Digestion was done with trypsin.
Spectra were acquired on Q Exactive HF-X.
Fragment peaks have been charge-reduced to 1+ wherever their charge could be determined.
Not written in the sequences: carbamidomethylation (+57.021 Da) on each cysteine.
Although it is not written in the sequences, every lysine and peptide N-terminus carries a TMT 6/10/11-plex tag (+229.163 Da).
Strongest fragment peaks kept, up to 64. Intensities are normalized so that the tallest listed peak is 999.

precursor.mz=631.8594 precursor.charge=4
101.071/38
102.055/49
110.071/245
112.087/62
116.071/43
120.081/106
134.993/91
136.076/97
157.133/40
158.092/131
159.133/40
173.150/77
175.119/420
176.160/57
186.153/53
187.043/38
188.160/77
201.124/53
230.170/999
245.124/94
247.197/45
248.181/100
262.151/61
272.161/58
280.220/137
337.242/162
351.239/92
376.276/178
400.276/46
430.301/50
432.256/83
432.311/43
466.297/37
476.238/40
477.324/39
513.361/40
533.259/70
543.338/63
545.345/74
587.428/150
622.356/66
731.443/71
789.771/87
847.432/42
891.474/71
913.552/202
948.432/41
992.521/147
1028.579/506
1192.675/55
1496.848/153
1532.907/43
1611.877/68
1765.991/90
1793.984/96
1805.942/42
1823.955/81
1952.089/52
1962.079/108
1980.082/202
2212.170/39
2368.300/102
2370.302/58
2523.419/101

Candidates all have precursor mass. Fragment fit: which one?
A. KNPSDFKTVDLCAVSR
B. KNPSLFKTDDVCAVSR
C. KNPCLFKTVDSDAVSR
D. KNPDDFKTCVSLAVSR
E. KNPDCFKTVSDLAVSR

Pick D, KNPDDFKTCVSLAVSR.

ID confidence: very strong
What each peak is: R-17 immonium (112.087), F immonium (120.081), y1-17 (158.092), y1 (175.119), internal SL (201.124), cleaved tag (230.170), y2-17 (245.124), y2 (262.151), internal SLA (272.161), b2^2 (351.239), y4 (432.256), y5 (545.345), b1 (587.428), y7 (731.443), y8 (891.474), b4 (913.552), y9 (992.521), b5 (1028.579), y11 (1496.848), b7 (1532.907), y12 (1611.877), a9 (1765.991), b9 (1793.984), y14-18 (1805.942), y14 (1823.955), a11 (1952.089), b11-18 (1962.079), b11 (1980.082)